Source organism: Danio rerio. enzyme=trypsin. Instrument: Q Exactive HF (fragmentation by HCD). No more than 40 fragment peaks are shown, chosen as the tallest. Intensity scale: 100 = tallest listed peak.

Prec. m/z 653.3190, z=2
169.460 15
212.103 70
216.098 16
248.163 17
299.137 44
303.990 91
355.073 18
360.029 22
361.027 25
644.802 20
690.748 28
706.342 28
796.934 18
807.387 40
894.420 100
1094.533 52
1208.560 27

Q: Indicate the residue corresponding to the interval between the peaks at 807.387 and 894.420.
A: Subtraction gives 87.033, which matches the residue mass of serine (S) (87.032).

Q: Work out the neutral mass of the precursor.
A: By the relation M = (m/z − 1.00728) × 2, M is 1304.623 Da.

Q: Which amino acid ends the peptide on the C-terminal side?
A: It is lysine (K).

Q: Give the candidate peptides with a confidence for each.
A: PNSLSTGDSAGATK (prob. 99%)

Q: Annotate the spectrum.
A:
- 248.163: y2
- 706.342: y8
- 807.387: y9
- 894.420: y10
- 1094.533: y12
- 1208.560: y13
- 212.103: b2
- 299.137: b3
- 644.802: p-NH3²⁺
- 216.098: internal SAG

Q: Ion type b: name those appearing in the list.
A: b2 and b3.

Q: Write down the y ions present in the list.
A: y2, y8, y9, y10, y12 and y13.